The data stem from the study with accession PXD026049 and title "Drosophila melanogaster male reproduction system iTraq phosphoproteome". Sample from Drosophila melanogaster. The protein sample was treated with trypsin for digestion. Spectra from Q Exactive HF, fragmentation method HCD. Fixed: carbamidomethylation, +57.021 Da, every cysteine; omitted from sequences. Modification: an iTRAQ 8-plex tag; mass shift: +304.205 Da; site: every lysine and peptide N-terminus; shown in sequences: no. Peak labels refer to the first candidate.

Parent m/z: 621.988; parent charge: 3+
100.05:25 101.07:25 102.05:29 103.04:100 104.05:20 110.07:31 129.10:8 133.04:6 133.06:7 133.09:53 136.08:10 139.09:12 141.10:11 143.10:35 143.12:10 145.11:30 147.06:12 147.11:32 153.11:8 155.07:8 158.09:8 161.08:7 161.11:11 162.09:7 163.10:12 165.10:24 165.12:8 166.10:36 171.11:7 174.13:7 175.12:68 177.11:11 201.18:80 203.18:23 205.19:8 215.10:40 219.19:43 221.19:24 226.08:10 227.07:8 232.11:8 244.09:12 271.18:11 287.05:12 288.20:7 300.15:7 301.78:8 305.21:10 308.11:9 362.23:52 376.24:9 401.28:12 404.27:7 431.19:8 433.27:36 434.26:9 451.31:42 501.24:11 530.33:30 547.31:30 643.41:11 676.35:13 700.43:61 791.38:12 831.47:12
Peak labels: 101.07 (imm(Q)); 102.05 (imm(E)); 104.05 (imm(M)); 158.09 (y1-NH3); 175.12 (y1); 271.18 (y2-NH3); 288.20 (y2); 300.15 (internal GIE); 362.23 (b1); 401.28 (y3); 431.19 (internal MGIE); 433.27 (b2); 530.33 (y4); 547.31 (b3); 643.41 (y5); 676.35 (b4); 700.43 (y6); 791.38 (b5); 831.47 (y7)
Top candidate: GANEDQNMGIEIIR
Confidence: confident
Modified residues: only the fixed ones
Elemental formula: C70[13C]7H130N23[15N]O27S
Monoisotopic mass: 1862.9463 Da
Matched intensity: 33%
Backbone bonds with an ion: 12 of 13
Protein: 60 kDa heat shock protein homolog 2, mitochondrial (Hsp60C, Q9VMN5)
Residues: 456-469
Measured neutral mass: 1862.942 Da
Residues whose order the peaks leave open: Q6-N7